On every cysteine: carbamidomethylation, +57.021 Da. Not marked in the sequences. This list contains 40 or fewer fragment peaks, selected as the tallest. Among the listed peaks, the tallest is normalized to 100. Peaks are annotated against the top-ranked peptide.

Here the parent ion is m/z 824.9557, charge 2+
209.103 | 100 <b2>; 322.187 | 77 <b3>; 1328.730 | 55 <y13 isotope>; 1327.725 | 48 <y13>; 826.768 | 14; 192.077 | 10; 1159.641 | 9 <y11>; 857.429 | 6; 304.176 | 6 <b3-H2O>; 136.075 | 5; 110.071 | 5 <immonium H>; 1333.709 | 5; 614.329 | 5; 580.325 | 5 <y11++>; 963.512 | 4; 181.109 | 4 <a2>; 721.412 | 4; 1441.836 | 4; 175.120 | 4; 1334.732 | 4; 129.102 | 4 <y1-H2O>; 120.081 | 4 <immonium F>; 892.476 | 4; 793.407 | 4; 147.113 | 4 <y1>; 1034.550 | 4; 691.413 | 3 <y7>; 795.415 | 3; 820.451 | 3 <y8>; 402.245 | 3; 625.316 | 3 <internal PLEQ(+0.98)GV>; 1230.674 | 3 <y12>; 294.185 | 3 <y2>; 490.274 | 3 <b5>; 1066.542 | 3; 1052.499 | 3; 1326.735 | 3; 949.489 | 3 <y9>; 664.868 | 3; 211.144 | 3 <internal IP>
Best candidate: AHIPAPLEQ(+0.98)GVVAAFK
Assignment confidence: 0.99
Modified residues: deamidation on Q9
Bonds covered: 9 of 15
Measured neutral mass: 1647.897 Da
Residues the ladder does not order: A1-H2, P6-L7, G10-A14

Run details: The sample originates from Homo sapiens. The sample was digested using trypsin. How were the ions fragmented? By HCD.